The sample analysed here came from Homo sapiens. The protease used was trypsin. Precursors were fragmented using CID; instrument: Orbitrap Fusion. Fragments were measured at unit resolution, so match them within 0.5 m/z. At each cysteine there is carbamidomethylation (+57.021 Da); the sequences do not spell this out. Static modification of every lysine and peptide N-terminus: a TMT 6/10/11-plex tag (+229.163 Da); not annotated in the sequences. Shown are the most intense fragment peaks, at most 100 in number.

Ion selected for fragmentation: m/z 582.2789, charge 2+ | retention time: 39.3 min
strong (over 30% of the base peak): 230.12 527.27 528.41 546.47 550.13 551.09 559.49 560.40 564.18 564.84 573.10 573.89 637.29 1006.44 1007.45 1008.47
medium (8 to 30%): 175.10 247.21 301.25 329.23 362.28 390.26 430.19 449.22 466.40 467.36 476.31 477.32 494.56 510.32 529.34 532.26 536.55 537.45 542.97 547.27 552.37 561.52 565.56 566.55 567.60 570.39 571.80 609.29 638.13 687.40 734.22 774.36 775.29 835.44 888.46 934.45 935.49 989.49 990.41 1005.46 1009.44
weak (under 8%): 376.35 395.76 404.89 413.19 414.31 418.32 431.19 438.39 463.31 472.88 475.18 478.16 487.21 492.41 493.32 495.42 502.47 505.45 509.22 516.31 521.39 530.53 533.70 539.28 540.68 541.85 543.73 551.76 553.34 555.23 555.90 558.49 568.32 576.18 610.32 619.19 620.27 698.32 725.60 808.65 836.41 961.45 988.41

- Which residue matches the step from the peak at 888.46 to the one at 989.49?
  The distance between the peaks is 101.03, which fits the residue mass of threonine (T), 101.05.

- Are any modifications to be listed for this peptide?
  No.

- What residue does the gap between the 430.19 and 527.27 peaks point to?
  The separation is 97.08, consistent with proline (P) at residue mass 97.05.

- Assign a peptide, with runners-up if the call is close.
  CSCPPGTR [0.99]

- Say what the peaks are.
  573.10 -> precursor-H2O²⁺ | 637.29 -> b3 | 527.27 -> y5 | 989.49 -> b7 | 774.36 -> y7 | 390.26 -> b1 | 638.13 -> b3 isotope | 477.32 -> b2 | 510.32 -> y5-NH3 | 449.22 -> a2 | 687.40 -> y6 | 734.22 -> b4 | 609.29 -> a3 | 362.28 -> a1 | 888.46 -> b6 | 990.41 -> b7 isotope | 175.10 -> y1 | 430.19 -> y4 | 413.19 -> y4-NH3 | 619.19 -> b3-H2O | 509.22 -> y5-H2O | 961.45 -> a7

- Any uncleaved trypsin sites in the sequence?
  No missed cleavages.

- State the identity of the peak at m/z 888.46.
  For m/z 888.46, the assignment is b6: the first 6 residues (CSCPPG), charge 1+.

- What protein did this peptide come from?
  Neurogenic locus notch homolog protein 2 (NOTCH2, Q04721), residues 1211 to 1218.